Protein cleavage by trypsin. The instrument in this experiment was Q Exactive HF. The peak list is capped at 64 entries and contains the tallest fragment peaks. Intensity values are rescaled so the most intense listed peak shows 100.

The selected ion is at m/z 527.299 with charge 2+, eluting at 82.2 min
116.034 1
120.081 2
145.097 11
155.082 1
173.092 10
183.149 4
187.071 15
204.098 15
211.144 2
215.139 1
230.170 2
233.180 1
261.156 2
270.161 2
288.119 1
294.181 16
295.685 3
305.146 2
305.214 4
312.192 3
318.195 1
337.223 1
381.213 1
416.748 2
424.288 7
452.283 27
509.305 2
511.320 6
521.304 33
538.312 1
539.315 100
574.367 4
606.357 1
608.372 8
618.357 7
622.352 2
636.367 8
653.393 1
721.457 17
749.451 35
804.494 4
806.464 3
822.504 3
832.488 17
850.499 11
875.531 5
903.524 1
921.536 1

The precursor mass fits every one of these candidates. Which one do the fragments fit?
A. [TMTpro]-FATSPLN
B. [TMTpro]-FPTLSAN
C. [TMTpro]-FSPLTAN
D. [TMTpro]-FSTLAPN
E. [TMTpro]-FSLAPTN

(C)
Matches among the b and y ions: 2 for A, 4 for B, 8 for C, 3 for D and 3 for E.

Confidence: firm
Peak labels:
539.315: b2
749.451: b4
521.304: b2-18
452.283: b1
721.457: a4
832.488: b5-18
294.181: int PLT-18
187.071: y2-17
204.098: y2
850.499: b5
145.097: int TA-28
173.092: int TA
608.372: a3
636.367: b3
618.357: b3-18
424.288: a1
511.320: a2
183.149: int PL-28
305.214: whole tag
822.504: a5
312.192: int PLT
120.081: F immonium
305.146: y3
211.144: int PL
288.119: y3-17
903.524: b6-18
921.536: b6
116.034: y1-17
215.139: int LT
155.082: int TA-18